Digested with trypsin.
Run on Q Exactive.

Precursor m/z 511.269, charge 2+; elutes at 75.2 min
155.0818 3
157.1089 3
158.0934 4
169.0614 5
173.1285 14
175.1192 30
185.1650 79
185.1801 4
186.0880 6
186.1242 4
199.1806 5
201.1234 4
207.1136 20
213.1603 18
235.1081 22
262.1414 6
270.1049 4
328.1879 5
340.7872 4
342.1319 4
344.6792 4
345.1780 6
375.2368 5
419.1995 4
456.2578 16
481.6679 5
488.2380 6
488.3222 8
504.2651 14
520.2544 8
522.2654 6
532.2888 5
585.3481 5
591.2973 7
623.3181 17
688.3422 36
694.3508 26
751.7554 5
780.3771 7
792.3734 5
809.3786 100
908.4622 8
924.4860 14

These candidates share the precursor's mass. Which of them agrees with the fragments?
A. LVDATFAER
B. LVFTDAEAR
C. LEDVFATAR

A, LVDATFAER.

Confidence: 0.99
Fragment annotation: 157.1089 -> y1-18, 158.0934 -> y1-17, 175.1192 -> y1, 185.1650 -> a2, 213.1603 -> b2, 328.1879 -> b3, 504.2651 -> y4-18, 522.2654 -> y4, 623.3181 -> y5, 694.3508 -> y6, 809.3786 -> y7, 908.4622 -> y8